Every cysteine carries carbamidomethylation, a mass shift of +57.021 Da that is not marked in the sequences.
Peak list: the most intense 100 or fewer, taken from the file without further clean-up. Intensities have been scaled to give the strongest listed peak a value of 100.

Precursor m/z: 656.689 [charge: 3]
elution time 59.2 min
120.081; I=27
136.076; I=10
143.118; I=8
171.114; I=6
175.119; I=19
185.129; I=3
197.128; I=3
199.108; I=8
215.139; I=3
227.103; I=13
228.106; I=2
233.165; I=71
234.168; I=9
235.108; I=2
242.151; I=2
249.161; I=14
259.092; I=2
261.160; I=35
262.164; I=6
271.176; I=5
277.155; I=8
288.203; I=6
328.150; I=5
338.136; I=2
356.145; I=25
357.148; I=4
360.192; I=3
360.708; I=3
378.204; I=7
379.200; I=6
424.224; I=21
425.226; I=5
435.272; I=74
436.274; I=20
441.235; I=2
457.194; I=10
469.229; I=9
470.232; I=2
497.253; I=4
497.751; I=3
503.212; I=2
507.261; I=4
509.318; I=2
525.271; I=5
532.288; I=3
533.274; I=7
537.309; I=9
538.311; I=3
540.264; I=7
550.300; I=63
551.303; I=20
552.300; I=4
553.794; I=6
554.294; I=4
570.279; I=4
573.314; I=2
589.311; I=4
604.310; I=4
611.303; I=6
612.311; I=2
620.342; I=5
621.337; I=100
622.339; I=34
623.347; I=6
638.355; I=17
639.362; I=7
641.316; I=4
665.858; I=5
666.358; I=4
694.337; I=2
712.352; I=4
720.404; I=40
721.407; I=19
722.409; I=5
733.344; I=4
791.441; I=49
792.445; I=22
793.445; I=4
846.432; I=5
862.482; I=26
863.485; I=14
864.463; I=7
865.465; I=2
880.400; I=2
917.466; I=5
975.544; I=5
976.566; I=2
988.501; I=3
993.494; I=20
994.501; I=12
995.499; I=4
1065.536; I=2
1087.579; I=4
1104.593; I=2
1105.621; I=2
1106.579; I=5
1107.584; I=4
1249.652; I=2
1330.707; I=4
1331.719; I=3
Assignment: FIYITPEELAAVAN[Deamidated]FIR
Match confidence: 99%
Elemental formula: C94H142N20O26
Share of listed intensity explained: 91%
Cleavages seen: 13 of 16
Protein match: DDRGK domain-containing protein 1 (DDRGK1, Q96HY6)
Position in protein: 268-284
Protein's organism: Homo sapiens
Stretches of unproven order: F1-I2, P6-E8
Assigned peaks:
ion	m/z
y5	621.337
y3	435.272
a2	233.165
y4	550.300
y7	791.441
y6	720.404
b2	261.160
y5 13C	622.339
immonium F	120.081
y8	862.482
internal-PEE	356.145
y7 13C	792.445
b3	424.224
b8	993.494
y4 13C	551.303
y3 13C	436.274
y1	175.119
y6 13C	721.407
b5	638.355
internal-IY-CO	249.161
y8 13C	863.485
internal-PE	227.103
b8 13C	994.501
immonium Y	136.076
internal-TPEE	457.194
internal-PEEL	469.229
b4	537.309
a2 13C	234.168
internal-IY	277.155
internal-AV-CO	143.118
internal-TP	199.108
y4-NH3	533.274
internal-YIT	378.204
internal-PEELA	540.264
b5 13C	639.362
y2	288.203
y5 13C2	623.347
internal-AV	171.114
internal-PEELAA	611.303
b2 13C	262.164
b5-H2O	620.342
y12²⁺	665.858
b3 13C	425.226
internal-TPE	328.150
b9	1106.579
y6 13C2	722.409
y2-NH3	271.176
y12²⁺ 13C	666.358
y5-NH3	604.310
y12	1330.707
b8 13C2	995.499
y7 13C2	793.445
b9 13C	1107.584
internal-PEE 13C	357.148
y10-NH3	1087.579
internal-LA	185.129
internal-IT	215.139
internal-YIT-H2O	360.192
internal-IT-H2O	197.128
y4-H2O	532.288
y6²⁺	360.708
b4 13C	538.311
y12 13C	1331.719
internal-ITPE	441.235
internal-PEEL 13C	470.232
internal-PEELAA 13C	612.311
internal-PE 13C	228.106
internal-EE	259.092
internal-PEE-H2O	338.136
internal-AAV	242.151

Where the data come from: Sample organism: Homo sapiens. Digestion protease: trypsin. The fragments were produced by HCD.